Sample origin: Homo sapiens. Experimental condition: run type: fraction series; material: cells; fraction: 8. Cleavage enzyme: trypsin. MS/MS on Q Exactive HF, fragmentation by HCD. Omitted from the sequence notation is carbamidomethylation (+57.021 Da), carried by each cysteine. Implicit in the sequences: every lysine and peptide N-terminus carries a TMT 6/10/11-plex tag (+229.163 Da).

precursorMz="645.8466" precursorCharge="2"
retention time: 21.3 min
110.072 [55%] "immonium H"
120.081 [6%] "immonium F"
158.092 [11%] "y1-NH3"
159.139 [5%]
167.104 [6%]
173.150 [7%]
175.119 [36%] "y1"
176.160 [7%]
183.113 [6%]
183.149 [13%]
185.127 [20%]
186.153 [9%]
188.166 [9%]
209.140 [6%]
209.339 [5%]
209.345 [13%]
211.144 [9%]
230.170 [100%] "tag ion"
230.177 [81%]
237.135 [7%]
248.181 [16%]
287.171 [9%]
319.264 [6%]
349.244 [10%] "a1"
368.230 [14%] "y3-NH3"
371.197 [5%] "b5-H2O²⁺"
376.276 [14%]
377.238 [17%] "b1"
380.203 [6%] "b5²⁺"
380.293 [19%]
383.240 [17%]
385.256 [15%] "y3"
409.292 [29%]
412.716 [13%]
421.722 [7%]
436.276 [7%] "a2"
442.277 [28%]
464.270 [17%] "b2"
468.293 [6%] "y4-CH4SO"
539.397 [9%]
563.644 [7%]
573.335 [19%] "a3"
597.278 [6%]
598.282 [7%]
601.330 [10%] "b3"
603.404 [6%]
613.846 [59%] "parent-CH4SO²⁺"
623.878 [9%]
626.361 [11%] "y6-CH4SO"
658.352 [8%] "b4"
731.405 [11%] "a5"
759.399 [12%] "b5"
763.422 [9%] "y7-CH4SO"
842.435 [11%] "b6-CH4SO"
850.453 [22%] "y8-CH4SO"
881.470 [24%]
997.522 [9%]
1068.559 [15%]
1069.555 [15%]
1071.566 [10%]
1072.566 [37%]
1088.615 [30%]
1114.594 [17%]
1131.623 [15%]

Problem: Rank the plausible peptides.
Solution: {"FSHGTM(ox)PLR": "high, 99%"}

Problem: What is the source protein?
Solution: Very-long-chain enoyl-CoA reductase (TECR, Q9NZ01), residues 151 to 159.

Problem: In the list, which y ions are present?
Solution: y1 and y3.

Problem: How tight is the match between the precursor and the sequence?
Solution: The error is +2.6 ppm, given a calculated m/z of 645.8449.

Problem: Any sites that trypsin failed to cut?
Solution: It has none.